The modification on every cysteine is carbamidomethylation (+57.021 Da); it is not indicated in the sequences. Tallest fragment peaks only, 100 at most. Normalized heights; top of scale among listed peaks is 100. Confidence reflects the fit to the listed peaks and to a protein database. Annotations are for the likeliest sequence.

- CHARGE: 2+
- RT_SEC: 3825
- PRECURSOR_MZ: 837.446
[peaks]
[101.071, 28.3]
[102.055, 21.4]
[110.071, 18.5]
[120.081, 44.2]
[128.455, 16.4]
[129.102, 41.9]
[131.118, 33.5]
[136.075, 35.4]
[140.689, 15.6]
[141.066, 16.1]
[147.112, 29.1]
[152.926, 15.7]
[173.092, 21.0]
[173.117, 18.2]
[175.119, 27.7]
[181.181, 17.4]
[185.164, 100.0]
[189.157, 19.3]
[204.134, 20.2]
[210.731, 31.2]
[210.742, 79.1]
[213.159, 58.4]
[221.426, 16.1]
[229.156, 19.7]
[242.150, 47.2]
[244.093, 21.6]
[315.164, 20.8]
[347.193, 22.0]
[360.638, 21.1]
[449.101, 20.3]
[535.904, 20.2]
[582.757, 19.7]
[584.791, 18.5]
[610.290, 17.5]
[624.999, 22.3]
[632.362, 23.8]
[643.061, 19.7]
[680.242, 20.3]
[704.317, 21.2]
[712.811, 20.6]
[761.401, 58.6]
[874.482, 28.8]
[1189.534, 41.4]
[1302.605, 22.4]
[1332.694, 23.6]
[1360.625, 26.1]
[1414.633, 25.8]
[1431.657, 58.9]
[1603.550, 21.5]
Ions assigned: 147.11: y1 +K; 347.19: y3 +AE; 632.36: y6 +ATI; 761.40: y7 +E; 874.48: y8 +L; 1332.69: y12; 213.16: b2 +LV; 129.10: y1-H2O; 185.16: a2; 102.06: immonium E
Proposed peptides:
1. LVETEDLLEATIAEK - 0.99
Modified residues: none
Chemical formula: C73H124N16O28
Calculated monoisotopic mass: 1672.8771 Da
Matched intensity: 29%
Bonds covered: 7 of 14
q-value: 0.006
Protein: CAP-Gly domain-containing linker protein 1-like (LOC116296118, A0A6P8I5A1)
Neutral mass: 1672.877 Da
Residues the ladder does not order: L1-V2, T4-L7, A10-I12, A13-E14

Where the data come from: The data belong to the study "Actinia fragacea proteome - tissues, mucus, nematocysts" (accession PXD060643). The sample comes from Actinia fragacea. The sample: extract: SDT buffer protein extract, trypsin digest. Protein cleavage by trypsin. Acquisition was done on Q Exactive HF.